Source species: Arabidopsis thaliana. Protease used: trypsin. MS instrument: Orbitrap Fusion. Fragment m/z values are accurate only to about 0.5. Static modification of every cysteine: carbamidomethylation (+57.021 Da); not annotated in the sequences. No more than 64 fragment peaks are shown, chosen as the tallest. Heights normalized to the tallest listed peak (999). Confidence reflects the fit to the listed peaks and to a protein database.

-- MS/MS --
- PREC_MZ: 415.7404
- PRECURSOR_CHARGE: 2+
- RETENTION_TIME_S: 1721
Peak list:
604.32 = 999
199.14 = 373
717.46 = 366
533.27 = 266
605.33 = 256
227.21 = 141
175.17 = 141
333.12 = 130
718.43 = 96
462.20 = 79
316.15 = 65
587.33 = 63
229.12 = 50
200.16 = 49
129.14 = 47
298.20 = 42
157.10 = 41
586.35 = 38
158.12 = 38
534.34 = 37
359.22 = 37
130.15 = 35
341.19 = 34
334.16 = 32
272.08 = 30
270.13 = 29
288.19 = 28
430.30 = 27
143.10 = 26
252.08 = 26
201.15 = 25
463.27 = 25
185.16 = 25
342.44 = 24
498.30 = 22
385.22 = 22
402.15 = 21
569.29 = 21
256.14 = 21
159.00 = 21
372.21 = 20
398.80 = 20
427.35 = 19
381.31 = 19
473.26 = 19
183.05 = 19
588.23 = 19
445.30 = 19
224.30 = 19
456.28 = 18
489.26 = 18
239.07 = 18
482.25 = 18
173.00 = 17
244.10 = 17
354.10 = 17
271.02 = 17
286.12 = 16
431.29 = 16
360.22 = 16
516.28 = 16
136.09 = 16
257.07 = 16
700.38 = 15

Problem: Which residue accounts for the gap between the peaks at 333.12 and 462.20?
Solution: The distance between the peaks is 129.08, which fits the residue mass of glutamate (E), 129.04.

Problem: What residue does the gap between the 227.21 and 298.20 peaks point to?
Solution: gap=70.99; residue=alanine (A); residue mass=71.04

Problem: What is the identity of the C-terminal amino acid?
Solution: That is arginine (R).

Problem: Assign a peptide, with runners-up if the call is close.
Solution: ILAAESAR (prob. 99%)

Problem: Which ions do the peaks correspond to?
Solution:
- y1-H2O, 157.10
- y1, 175.17
- a2, 199.14
- b2, 227.21
- y2-NH3, 229.12
- b3, 298.20
- y3-NH3, 316.15
- y3, 333.12
- y7++, 359.22
- y4, 462.20
- y4 isotope, 463.27
- b5, 498.30
- y5, 533.27
- y5 isotope, 534.34
- y6-H2O, 586.35
- y6-NH3, 587.33
- y6-NH3 isotope, 588.23
- y6, 604.32
- y6 isotope, 605.33
- y7, 717.46
- y7 isotope, 718.43

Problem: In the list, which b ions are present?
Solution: b2, b3 and b5.

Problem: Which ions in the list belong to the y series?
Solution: y1, y3, y4, y5, y6 and y7.